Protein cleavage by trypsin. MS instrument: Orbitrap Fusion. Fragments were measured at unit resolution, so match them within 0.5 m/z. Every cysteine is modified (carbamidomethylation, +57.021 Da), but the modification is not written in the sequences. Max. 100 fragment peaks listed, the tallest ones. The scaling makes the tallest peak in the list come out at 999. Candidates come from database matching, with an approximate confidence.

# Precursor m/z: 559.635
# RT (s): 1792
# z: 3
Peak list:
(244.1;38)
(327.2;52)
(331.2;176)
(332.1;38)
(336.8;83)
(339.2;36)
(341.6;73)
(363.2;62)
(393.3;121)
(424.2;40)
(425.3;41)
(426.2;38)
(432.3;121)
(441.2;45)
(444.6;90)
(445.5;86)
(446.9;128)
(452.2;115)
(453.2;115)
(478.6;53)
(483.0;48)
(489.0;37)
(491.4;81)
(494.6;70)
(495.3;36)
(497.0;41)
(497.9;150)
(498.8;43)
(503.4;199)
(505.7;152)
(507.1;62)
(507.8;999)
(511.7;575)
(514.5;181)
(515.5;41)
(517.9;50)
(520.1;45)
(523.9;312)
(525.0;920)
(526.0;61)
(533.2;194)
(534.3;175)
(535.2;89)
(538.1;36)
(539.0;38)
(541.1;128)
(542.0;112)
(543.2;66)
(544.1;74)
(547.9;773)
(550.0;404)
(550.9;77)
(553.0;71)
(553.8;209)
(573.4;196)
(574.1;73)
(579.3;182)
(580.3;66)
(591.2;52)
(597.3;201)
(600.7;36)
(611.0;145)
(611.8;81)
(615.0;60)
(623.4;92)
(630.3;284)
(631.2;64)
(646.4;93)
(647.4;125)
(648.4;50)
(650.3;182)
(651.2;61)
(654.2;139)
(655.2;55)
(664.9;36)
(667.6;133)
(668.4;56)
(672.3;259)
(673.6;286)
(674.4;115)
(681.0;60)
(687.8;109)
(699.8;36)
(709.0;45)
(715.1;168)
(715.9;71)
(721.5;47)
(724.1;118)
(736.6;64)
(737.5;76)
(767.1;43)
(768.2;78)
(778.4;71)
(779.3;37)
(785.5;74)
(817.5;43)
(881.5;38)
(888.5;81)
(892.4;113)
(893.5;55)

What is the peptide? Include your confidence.
TETQIVINGAAFTSPK
Estimated confidence: firm

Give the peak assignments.
244.1 y2, 331.2 y3, 432.3 y4, 446.9 y9++, 503.4 y10++, 514.5 b10++, 550.0 b11++, 553.8 precursor-H2O+++, 573.4 b5, 579.3 y5, 580.3 y5 isotope, 623.4 b12++, 650.3 y6, 651.2 y6 isotope, 672.3 b6, 673.6 y13++ or b13++, 724.1 y14++, 778.4 y8, 779.3 y8 isotope, 785.5 b7, 892.4 y9, 893.5 y9 isotope

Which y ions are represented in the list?
y2, y3, y4, y5, y6, y8, y9, y10 and y14.

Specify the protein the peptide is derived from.
Vitamin B12 dependent methionine synthase, activation domain (B2M23_10420, A0AAC9QUI6), residues 60 to 75.

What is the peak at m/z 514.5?
The identity of the m/z 514.5 peak is b10++: the first 10 residues (TETQIVINGA), charge 2+.

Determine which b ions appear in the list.
b5, b6, b7, b10, b11 and b12.